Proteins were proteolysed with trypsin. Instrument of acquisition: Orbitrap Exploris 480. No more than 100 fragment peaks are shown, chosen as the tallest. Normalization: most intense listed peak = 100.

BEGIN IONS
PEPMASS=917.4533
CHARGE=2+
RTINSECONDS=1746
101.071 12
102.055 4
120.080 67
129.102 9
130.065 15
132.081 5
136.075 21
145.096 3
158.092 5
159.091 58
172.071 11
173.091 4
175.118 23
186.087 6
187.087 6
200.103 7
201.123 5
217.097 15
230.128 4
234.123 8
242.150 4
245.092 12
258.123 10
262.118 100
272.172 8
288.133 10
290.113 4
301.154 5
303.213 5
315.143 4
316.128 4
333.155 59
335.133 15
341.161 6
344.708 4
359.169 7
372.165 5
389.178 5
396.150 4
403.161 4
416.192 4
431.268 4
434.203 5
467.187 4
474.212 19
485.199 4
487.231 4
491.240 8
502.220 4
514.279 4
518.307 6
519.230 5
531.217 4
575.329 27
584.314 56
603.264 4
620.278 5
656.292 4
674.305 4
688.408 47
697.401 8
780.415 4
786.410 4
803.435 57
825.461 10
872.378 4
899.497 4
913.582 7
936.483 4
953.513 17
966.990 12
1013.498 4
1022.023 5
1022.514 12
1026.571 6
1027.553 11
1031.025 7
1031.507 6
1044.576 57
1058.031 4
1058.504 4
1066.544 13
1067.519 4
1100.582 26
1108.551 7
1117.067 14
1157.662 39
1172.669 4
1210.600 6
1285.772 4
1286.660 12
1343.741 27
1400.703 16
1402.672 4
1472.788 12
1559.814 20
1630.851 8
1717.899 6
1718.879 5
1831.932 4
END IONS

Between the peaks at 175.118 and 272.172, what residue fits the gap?
Gap: 97.054 | Match: proline (P) | Residue mass: 97.053

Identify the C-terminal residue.
Arginine, written R.

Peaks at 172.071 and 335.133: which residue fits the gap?
Gap of 163.062 observed, consistent with residue mass 163.063 for tyrosine (Y).

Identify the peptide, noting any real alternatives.
GNYVNWFQQIPGSAPR 0.99

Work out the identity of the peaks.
{"imm Q": 101.071, "imm F": 120.080, "imm Y": 136.075, "y1-NH3": 158.092, "imm W": 159.091, "b2": 172.071, "y1": 175.118, "y2": 272.172, "b3": 335.133, "b4-H2O": 416.192, "b4": 434.203, "b5-NH3": 531.217, "y6": 584.314, "y7": 697.401, "y8": 825.461, "y9-NH3": 936.483, "y9": 953.513, "y10": 1100.582, "y11": 1286.660, "y12": 1400.703}
Probable co-eluting peptide: FNAWTAQTNSASEWLQIDLGSQKR/3 at m/z 917.79, with b2 262.118, y2 303.213, b3 333.155, y3 431.268, y4 518.307, b4 519.230, b5 620.278, y6 688.408, y7 803.435, y9 1044.576, y10 1157.662, y11 1343.741, y12 1472.788, y13 1559.814, y14 1630.851, y16 1831.932